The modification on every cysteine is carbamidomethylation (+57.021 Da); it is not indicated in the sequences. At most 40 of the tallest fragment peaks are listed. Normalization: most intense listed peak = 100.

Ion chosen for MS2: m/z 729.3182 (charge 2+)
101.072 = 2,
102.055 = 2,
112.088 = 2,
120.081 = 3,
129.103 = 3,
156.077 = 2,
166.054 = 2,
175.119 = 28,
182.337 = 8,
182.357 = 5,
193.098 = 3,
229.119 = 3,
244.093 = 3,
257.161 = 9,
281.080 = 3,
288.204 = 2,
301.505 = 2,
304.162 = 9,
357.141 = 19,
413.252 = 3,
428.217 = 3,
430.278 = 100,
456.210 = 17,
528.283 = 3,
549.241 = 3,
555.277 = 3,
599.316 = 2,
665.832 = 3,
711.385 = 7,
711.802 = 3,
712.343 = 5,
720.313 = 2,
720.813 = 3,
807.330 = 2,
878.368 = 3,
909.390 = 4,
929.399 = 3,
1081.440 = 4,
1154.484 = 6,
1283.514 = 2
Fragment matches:
175.119	y1
304.162	y2
909.390	y7
1081.440	y9
549.241	b5
807.330	b7
878.368	b8
1154.484	b10
1283.514	b11
193.098	a2
720.313	prec-H2O++
720.813	prec-NH3++
102.055	Imm-E
112.088	Imm-R-NH3
120.081	Imm-F
Peptide call: GYRGDEEAFEER
Match confidence: 0.99
Runners-up: none
PTMs: none | Chemical formula: C61H88N18O24 | Share of listed intensity explained: 26% | Protein: Pyridoxine-5'-phosphate oxidase (PNPO, A0A8V0ZXP1) | Taxon: Gallus gallus | Observed mass: 1456.622 Da

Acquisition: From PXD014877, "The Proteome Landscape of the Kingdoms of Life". Sample details: organism: Gallus gallus; fraction: high-pH fraction 7. Cleavage enzyme: trypsin. Instrument: Q Exactive, HCD.